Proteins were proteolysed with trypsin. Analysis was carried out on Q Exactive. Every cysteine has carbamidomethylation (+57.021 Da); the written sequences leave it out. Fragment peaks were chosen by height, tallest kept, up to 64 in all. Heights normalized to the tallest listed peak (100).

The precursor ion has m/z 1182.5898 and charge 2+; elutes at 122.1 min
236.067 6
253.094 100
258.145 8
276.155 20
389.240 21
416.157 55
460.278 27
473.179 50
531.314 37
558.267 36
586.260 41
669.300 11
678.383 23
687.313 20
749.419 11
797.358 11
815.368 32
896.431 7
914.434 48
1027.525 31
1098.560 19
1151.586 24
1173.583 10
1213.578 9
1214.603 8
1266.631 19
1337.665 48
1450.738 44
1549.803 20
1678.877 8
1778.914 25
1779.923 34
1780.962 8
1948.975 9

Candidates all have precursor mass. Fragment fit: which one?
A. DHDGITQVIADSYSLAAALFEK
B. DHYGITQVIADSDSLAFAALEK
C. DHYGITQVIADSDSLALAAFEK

The answer is DHYGITQVIADSDSLAFAALEK, option B. Matched b and y ions stand at 4 for A, 22 for B and 19 for C.

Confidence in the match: 99%
Peak assignments: 276.16 y(2), 389.24 y(3), 460.28 y(4), 531.31 y(5), 678.38 y(6), 749.42 y(7), 1151.59 y(11), 1266.63 y(12), 1337.67 y(13), 1450.74 y(14), 1549.80 y(15), 1778.91 y(17), 253.09 b(2), 416.16 b(3), 473.18 b(4), 586.26 b(5), 687.31 b(6), 815.37 b(7), 914.43 b(8), 1027.53 b(9), 1098.56 b(10), 1213.58 b(11), 258.15 y(2)-H2O, 669.30 b(6)-H2O, 797.36 b(7)-H2O, 896.43 b(8)-H2O, 558.27 a(5), 1173.58 precursor-H2O^2, 1779.92 y(17) 13C